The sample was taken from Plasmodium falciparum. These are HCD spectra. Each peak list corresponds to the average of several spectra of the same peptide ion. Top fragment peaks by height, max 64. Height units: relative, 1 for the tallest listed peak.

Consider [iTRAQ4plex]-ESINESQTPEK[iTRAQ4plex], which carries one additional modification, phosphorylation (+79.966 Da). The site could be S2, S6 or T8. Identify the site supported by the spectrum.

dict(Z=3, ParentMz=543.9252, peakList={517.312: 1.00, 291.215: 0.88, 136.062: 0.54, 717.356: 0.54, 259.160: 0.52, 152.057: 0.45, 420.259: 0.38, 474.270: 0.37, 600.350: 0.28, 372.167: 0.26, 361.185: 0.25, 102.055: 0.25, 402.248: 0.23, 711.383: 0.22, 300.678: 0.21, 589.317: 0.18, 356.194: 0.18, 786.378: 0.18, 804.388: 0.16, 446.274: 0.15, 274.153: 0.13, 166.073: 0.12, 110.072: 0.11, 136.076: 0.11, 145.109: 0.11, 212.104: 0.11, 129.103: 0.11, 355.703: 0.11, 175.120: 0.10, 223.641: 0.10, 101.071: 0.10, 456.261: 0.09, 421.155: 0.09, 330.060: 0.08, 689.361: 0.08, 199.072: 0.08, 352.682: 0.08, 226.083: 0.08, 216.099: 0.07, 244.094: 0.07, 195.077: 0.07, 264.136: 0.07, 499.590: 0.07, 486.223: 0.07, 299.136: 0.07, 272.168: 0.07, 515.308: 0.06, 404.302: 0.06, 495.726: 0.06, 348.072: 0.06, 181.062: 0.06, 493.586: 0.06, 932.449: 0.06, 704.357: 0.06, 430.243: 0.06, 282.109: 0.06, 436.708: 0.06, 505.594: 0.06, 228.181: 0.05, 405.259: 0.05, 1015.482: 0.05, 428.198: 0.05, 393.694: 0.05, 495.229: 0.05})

A fit to b6 at 804.388 and b7 at 932.449 is obtained with T8 and not with S6. Agreement with b2 at 361.185, b3 at 474.270 and b5 at 717.356 is found for T8 but not for S2. The modification sits at T8, so the peptide is [iTRAQ4plex]-ESINESQT[Phospho]PEK[iTRAQ4plex].

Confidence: 99%
Fragment matches: 101.07: imm(Q), 102.06: imm(E), 145.11: whole tag, 216.10: internal-SQ, 226.08: internal-NE-H2O, 244.09: internal-NE, 259.16: y3 2+, 274.15: b1, 291.22: y1, 300.68: y4-H3PO4 2+, 361.19: b2, 402.25: y2-H2O, 420.26: y2, 446.27: a3, 456.26: b3-H2O, 474.27: b3, 517.31: y3, 600.35: y4-H3PO4, 689.36: a5, 717.36: b5, 786.38: b6-H2O, 804.39: b6, 932.45: b7, 1015.48: b8-H3PO4